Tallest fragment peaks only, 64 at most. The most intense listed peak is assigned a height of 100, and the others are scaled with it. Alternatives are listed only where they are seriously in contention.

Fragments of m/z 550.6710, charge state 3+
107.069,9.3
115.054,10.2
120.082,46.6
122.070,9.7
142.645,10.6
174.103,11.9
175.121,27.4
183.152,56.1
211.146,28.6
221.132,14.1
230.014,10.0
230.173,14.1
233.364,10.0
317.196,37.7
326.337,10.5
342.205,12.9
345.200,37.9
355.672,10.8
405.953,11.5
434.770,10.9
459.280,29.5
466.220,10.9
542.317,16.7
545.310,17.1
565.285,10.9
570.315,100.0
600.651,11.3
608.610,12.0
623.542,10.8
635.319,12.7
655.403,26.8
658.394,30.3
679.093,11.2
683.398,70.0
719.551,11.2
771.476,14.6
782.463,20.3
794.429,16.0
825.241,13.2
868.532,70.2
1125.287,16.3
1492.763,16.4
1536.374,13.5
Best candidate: (+229.16)-DPQLVPILIDAAR, confident, 99%
Modifications: a TMT 6/10/11-plex tag on the N-terminus
Error: +11.9 ppm
Share of listed intensity explained: 62%
Cleavages seen: 9 of 12
Observed mass: 1648.991 Da
Order not shown by the fragments: P2-Q3, I9-D10
Ion assignments: 175.121 is y1, 183.152 is int. PI-CO, 211.146 is int. PI, 230.173 is tag ion, 317.196 is y3, 342.205 is int. LID, 345.200 is b1, 434.770 is y8(2+), 542.317 is a3, 545.310 is y5, 570.315 is b3, 655.403 is a4, 658.394 is y6, 683.398 is b4, 771.476 is y7, 782.463 is b5, 868.532 is y8

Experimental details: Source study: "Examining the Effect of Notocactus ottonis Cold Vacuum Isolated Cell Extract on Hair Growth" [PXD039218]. Experimental condition: organism: Mus musculus; material: skin; treatment: vehicle (propylene glycol, ethanol, water); time: 1 week; fraction: 4. Proteins were digested with trypsin. Note that the data were acquired on Q Exactive with HCD fragmentation.